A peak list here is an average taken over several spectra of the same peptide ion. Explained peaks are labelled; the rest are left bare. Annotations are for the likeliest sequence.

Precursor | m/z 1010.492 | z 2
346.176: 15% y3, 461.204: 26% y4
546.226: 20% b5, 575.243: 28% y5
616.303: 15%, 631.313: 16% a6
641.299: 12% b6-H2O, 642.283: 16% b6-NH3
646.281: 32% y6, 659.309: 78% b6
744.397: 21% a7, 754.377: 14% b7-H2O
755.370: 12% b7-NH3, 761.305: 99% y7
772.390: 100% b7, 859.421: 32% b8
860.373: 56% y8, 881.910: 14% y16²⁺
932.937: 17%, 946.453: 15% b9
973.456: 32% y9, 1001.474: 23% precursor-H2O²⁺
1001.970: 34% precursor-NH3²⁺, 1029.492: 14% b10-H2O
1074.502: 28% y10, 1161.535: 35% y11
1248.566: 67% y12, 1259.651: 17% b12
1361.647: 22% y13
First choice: GVTC[Carbamidomethyl]QLISSTLVDANN[Deamidated]GNR
ID confidence: probable
Formula: C81H138N26O32S; Explained intensity: 96%; Backbone bonds with an ion: 13 of 18

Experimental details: Sample organism: Zea mays. The peptide ions were fragmented by CID.